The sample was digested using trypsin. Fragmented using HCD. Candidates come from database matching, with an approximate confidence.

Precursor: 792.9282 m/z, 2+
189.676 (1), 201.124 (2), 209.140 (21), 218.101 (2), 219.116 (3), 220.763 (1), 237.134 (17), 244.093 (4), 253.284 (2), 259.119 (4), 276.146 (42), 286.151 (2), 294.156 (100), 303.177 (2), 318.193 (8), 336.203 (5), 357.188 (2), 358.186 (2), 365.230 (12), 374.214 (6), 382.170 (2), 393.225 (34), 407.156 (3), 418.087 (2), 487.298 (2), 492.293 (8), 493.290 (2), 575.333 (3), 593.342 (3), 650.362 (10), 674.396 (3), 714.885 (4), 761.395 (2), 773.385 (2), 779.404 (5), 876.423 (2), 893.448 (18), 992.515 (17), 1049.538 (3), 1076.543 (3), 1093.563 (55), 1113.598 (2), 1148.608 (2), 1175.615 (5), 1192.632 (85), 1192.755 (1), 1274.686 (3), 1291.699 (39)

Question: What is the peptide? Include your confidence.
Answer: GVHVVTVNEYLAQR
Reliability: 0.99
Next best: none close

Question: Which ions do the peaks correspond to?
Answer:
m/z 201.124: internal VT
m/z 209.140: internal VH-CO
m/z 237.134: internal VH
m/z 244.093: internal NE
m/z 276.146: b3-H2O
m/z 286.151: y2-NH3
m/z 294.156: b3
m/z 303.177: y2
m/z 336.203: internal VHV
m/z 357.188: y3-NH3
m/z 365.230: a4
m/z 374.214: y3
m/z 393.225: b4
m/z 407.156: internal NEY
m/z 487.298: y4
m/z 492.293: b5
m/z 575.333: b6-H2O
m/z 593.342: b6
m/z 650.362: y5
m/z 674.396: b7-H2O
m/z 714.885: y12++
m/z 761.395: y6-H2O
m/z 779.404: y6
m/z 876.423: y7-NH3
m/z 893.448: y7
m/z 992.515: y8
m/z 1076.543: y9-NH3
m/z 1093.563: y9
m/z 1175.615: y10-NH3
m/z 1192.632: y10
m/z 1291.699: y11

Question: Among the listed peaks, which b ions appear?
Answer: b3, b4, b5 and b6.

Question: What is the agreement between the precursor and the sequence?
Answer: Using the theoretical m/z of 792.9283, one obtains an error of -0.1 ppm.

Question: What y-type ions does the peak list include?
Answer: y2, y3, y4, y5, y6, y7, y8, y9, y10, y11 and y12.

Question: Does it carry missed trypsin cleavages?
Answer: None present.